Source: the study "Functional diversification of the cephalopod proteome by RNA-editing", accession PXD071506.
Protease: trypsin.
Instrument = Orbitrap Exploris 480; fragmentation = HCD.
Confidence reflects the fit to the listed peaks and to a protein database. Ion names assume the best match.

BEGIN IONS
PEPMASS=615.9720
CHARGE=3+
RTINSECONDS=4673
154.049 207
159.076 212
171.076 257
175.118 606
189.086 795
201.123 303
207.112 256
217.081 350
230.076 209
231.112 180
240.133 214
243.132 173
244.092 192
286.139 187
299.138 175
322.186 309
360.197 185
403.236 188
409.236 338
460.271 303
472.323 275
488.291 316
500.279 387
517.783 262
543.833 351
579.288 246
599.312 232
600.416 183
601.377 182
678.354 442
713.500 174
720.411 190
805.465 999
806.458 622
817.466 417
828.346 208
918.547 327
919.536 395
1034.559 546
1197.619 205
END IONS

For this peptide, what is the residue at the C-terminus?
Arginine, symbol R.

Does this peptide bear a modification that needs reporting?
Yes, deamidation on N8.

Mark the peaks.
y6 (806.458) | y1 (175.118) | y8 (1034.559) | y5 (678.354) | y7 (919.536) | y2 (322.186) | y7++ (460.271) | y8++ (517.783) | y4 (579.288) | y9++ (599.312) | y9 (1197.619) | b3 (286.139)

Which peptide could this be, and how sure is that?
GDIEAYYN(deam)LKVQEFR (near certain, 99%)

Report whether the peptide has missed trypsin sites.
1; cleavage was missed after K10.

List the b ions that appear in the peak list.
b3.